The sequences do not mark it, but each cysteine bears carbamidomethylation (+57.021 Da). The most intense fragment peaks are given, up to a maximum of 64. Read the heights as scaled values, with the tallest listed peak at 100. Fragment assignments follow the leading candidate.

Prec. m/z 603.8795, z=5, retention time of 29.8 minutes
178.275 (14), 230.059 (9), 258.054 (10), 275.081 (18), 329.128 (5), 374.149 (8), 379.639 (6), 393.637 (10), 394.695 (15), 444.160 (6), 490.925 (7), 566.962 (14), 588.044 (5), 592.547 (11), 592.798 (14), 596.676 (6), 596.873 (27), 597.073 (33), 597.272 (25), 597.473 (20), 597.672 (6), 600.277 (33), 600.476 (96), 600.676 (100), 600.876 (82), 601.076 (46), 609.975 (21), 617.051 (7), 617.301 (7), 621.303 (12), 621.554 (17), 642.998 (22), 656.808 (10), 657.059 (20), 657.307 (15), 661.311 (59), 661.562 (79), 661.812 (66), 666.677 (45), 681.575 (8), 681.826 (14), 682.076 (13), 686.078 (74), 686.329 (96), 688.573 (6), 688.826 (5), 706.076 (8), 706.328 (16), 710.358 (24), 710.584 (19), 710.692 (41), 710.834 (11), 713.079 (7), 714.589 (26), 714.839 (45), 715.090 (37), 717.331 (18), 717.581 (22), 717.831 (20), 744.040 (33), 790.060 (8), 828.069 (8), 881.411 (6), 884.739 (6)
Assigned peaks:
394.70 → y6^2
490.93 → y12^3
566.96 → y14^3 +ID
609.98 → y15^3 +E
643.00 → y16^3 +V
666.68 → y17^3 +A
710.36 → y18^3 +M
744.04 → y19^3 +T
828.07 → y21^3 +DH
881.41 → y22^3 +C
275.08 → b2 +CN
374.15 → b3 +V
393.64 → b6^2 +CDH
444.16 → b7^2 +T
258.05 → b2-NH3
600.28 → prec-H2O^5
600.48 → prec-NH3^5
600.68 → prec-NH3^5 isotope
600.88 → prec-NH3^5 2nd isotope
601.08 → prec-NH3^5 3rd isotope
710.69 → y18^3 isotope
Match: CNVCDHTMAVEIDRGVIQEPARCER
Estimated confidence: good
Mods: only the fixed ones
Molecular formula: C120H199N41O42S4
Precursor mass error: +1.1 ppm
Cleavages seen: 11 of 24
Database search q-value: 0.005
From protein: DNA replication licensing factor MCM4 (MCM4, P30665)
Protein positions: 349-373
Species: Saccharomyces cerevisiae
Measured neutral mass: 3014.361 Da
Order not shown by the fragments: C1-N2, D5-H6, I12-D13, R14-E19, P20-R25

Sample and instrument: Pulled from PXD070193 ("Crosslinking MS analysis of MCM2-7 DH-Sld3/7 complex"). The biological material was derived from Saccharomyces cerevisiae. enzyme=trypsin. Which instrument? Orbitrap Fusion Lumos.